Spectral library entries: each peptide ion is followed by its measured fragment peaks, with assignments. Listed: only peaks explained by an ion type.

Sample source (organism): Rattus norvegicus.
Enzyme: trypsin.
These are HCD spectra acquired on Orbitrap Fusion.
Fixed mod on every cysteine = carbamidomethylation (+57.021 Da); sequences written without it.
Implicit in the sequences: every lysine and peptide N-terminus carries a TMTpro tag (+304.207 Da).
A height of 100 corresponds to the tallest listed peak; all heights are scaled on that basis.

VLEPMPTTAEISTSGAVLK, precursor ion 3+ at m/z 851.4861
171.11; 5 int. AV
173.09; 4 int. TA
181.10; 7 int. PT-18
199.11; 5 int. PT
201.09; 4 int. AE
302.13; 7 int. TAE
305.21; 10 cleaved tag
371.19; 5 int. PTTA
376.29; 5 a1
404.28; 19 b1
451.32; 60 y1
500.23; 19 int. PTTAE
517.37; 15 b2
564.40; 53 y2
646.41; 59 b3
663.47; 20 y3
734.51; 7 y4
743.46; 7 b4
791.53; 16 y5
846.51; 10 a5
856.49; 5 b5-18
874.50; 100 b5
878.56; 8 y6
1066.64; 6 y8
1072.60; 5 b7
1373.73; 6 b10
1374.73; 6 b10 13C
Chance of being right: 99%

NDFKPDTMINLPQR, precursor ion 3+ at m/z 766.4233
120.08; 21 immonium F
175.12; 60 y1
305.21; 99 cleaved tag
383.20; 61 y3-17
400.23; 63 y3
419.26; 23 b1
513.31; 21 y4
534.28; 89 b2
557.33; 50 b4^2
557.83; 61 b4^2 13C
627.36; 20 y5
681.35; 21 b3
972.53; 87 y8
973.53; 100 y8 13C
1184.61; 48 y10
Chance of being right: 99%

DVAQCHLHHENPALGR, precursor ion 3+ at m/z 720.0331
175.12; 70 y1
232.14; 25 y2
275.12; 21 int. HH
305.21; 19 cleaved tag
420.24; 36 b1
447.23; 29 y8^2
508.25; 37 b6^2
513.31; 62 y5
515.76; 29 y9^2
519.31; 35 b2
590.35; 35 b3
627.36; 56 y6
718.40; 51 b4
756.40; 53 y7
850.44; 15 a5
878.44; 43 b5
893.46; 100 y8
1015.49; 17 b6
1030.52; 82 y9
1143.60; 20 y10
Chance of being right: 99%

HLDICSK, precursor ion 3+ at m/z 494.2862
201.12; 7 int. LD-28
221.64; 29 b1^2
229.12; 4 int. LD
278.18; 6 b2^2
305.21; 12 cleaved tag
326.69; 2 b3-18^2
335.70; 100 b3^2
340.69; 1 y3-18^2
349.69; 2 y3^2
414.28; 14 a1
442.27; 55 b1
451.32; 18 y1
527.36; 1 a2
538.35; 27 y2
555.36; 5 b2
670.38; 25 b3
698.38; 14 y3
783.47; 1 b4
811.47; 2 y4
926.49; 2 y5
Chance of being right: 99%